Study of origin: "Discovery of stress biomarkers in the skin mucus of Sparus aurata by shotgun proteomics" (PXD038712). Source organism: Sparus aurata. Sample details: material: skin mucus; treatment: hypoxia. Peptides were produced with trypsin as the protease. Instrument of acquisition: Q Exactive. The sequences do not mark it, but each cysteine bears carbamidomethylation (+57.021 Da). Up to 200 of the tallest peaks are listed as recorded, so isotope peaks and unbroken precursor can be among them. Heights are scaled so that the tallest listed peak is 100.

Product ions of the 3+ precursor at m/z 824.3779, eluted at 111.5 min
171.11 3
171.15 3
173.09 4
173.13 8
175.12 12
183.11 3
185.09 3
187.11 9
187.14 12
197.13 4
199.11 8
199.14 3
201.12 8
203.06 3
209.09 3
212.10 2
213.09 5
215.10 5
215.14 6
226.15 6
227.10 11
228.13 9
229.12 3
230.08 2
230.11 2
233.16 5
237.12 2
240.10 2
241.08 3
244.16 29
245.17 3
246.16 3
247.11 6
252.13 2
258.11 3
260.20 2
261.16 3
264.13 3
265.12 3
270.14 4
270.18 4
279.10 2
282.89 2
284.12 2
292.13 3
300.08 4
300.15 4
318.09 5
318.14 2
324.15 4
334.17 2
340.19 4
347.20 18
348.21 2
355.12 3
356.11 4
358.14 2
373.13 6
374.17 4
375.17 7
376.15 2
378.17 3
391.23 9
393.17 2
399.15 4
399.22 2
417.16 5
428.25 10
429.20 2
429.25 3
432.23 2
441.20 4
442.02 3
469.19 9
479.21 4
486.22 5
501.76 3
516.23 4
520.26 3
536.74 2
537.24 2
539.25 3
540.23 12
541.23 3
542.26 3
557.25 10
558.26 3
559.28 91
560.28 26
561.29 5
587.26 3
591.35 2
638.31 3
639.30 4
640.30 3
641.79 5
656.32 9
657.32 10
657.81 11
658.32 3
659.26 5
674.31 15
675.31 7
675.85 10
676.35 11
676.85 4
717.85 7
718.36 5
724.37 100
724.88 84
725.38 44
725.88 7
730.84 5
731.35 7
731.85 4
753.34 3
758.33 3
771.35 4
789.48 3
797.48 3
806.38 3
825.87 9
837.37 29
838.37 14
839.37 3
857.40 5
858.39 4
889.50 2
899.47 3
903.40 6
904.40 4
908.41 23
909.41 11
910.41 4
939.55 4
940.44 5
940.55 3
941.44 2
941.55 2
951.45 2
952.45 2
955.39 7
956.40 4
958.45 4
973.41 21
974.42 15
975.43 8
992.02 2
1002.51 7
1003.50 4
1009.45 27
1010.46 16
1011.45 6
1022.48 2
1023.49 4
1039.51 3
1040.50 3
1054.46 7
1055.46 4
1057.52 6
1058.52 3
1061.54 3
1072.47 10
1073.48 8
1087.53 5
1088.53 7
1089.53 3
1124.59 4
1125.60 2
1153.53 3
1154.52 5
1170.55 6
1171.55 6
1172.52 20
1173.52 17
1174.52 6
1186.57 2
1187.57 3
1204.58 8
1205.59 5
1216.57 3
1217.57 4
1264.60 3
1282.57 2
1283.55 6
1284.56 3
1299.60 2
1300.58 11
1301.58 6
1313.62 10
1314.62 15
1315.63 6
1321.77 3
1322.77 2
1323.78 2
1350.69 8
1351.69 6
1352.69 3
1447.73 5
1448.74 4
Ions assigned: y1 at 175.12, y2 at 246.16, y3 at 347.20, y5 at 559.28, y6 at 674.31, y7 at 837.37, y8 at 908.41, y9 at 1009.45, y10 at 1172.52, y11 at 1300.58, b2 at 258.11, b3 at 373.13, b4 at 486.22, b5 at 557.25, b6 at 656.32, b7 at 771.35, b9 at 973.41, b10 at 1072.47, b12 at 1299.60, y5-NH3 at 542.26, y11-NH3 at 1283.55, y11-H2O++ at 641.79, b2-H2O at 240.10, b2-NH3 at 241.08, b3-H2O at 355.12, b3-NH3 at 356.11, b4-NH3 at 469.19, b5-H2O at 539.25, b5-NH3 at 540.23, b6-H2O at 638.31, b6-NH3 at 639.30, b7-H2O at 753.34, b9-H2O at 955.39, b10-H2O at 1054.46, b11-H2O at 1153.53, b11-NH3 at 1154.52, b12-NH3 at 1282.57, a2 at 230.11, int(AV) at 171.11, int(VV-CO) at 171.15, int(TA) at 173.09, int(DP-CO) at 185.09, int(VD-CO) at 187.11, int(VV) at 199.14, int(DS) at 203.06, int(DP) at 213.09, int(VD) at 215.10, int(VQ) at 228.13, int(DL) at 229.12, int(YT-CO) at 237.12, int(YT-H2O) at 247.11, int(QY-CO) at 264.13, int(YT) at 265.12, int(YD) at 279.10, int(QY) at 292.13, int(DSD-H2O) at 300.08, int(DLA) at 300.15, int(DSD) at 318.09, int(QYT-H2O) at 375.17, int(YDP) at 376.15, int(QYT) at 393.17, int(DLAV) at 399.22, int(VDSD) at 417.16, int(EDLA) at 429.20, y3 iso1 at 348.21, b5-NH3 iso1 at 541.23, b5 iso1 at 558.26, y5 iso1 at 560.28, y5 iso2 at 561.29, b6-NH3 iso1 at 640.30, y6 iso1 at 675.31, y7 iso1 at 838.37, y7 iso2 at 839.37, y8 iso1 at 909.41, y8 iso2 at 910.41, b9-H2O iso1 at 956.40, y9 iso1 at 1010.46, y9 iso2 at 1011.45, b10-H2O iso1 at 1055.46, b10 iso1 at 1073.48, y10 iso1 at 1173.52, y10 iso2 at 1174.52, y11-NH3 iso1 at 1284.56, y11 iso1 at 1301.58
Candidates:
1) QEDLAVDSDVVQYTAYDPDTAR [99%]
PTMs: none | Elemental formula: C105H159N27O42 | Error: -0.7 ppm | Explained intensity: 46% | Backbone bonds with an ion: 18 of 21 | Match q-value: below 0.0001 | From protein: Cadherin-1 (CDH1, A0A0E3DBY0) | Position in protein: 520-541 | Protein's organism: Sparus aurata | Measured neutral mass: 2470.112 Da | Residues whose order the peaks leave open: Q1-E2, S8-D9, P18-D19
Probable second peptide in the scan: VTPPEGYDVVTVFPK (2+, m/z 824.44): b2 at 201.12, y2 at 244.16, y3 at 391.23, y5 at 591.35, y7 at 789.48, b9 at 958.45, b10 at 1057.52, y10 at 1124.59, y12 at 1350.69